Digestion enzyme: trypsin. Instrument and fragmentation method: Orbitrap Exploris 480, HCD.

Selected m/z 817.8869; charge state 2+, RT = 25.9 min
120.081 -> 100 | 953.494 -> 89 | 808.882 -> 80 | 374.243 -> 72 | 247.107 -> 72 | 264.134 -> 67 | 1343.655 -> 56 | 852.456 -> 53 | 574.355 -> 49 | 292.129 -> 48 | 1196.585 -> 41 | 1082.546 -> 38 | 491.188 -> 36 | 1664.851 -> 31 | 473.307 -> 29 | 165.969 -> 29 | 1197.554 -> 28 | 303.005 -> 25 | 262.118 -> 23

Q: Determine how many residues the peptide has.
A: A total of 13 residues.

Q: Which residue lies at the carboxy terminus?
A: The residue is lysine (K).

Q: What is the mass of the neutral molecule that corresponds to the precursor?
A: 1633.759 Da; that is (m/z − 1.00728) times 2.

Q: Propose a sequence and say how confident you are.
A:
1. QYFNETDYTVNLK | very strong, 99%

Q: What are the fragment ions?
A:
ion	m/z
Imm-F	120.081
int FN	262.118
a2	264.134
b2	292.129
y3	374.243
y4	473.307
y5	574.355
prec-H2O^2	808.882
y7	852.456
y8	953.494
y9	1082.546
y10	1196.585
y11	1343.655

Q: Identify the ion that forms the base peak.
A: Peak m/z 120.081 -> Imm-F: the immonium ion of phenylalanine.

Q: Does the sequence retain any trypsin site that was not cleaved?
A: No.

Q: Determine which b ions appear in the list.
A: b2.

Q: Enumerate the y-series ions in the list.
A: y3, y4, y5, y7, y8, y9, y10 and y11.